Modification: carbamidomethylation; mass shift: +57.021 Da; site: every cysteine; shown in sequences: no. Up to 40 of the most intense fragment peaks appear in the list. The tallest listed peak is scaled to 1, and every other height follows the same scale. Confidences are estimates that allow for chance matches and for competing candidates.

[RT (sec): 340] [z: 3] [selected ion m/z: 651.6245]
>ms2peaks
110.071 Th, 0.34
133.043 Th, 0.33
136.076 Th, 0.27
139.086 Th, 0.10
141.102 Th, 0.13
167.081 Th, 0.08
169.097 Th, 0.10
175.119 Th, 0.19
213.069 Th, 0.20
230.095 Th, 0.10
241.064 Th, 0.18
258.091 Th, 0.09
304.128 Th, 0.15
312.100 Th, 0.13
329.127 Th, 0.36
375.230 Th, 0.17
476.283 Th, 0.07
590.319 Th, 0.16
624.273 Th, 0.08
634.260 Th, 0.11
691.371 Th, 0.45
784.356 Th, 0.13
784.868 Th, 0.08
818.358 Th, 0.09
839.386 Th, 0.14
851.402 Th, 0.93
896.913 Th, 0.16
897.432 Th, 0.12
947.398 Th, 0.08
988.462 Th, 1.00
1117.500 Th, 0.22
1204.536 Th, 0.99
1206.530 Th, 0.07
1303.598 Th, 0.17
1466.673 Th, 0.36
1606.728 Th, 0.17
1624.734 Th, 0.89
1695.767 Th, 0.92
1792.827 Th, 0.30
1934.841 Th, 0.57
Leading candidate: CPAGTYVSEHCTNTSLR
Confidence: 99%
Precursor error: +0.0 ppm
Cleavages seen: 15 of 16
Precursor neutral mass: 1951.852 Da
Peak labels:
110.071 immonium H
133.043 a1
136.076 immonium Y
141.102 int PA-CO
169.097 int PA
175.119 y1
230.095 a2
258.091 b2
329.127 b3
375.230 y3
476.283 y4
590.319 y5
691.371 y6
784.356 y13++
818.358 b8-H2O
839.386 y15-H2O++
851.402 y7
896.913 y16++
947.398 b9-H2O
988.462 y8
1117.500 y9
1204.536 y10
1303.598 y11
1466.673 y12
1606.728 y14-H2O
1624.734 y14
1695.767 y15
1792.827 y16

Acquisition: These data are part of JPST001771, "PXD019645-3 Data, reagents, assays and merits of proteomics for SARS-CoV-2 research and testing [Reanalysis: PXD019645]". Experimental condition: material: cells. The digestion used trypsin. Spectrometer: Orbitrap Fusion Lumos.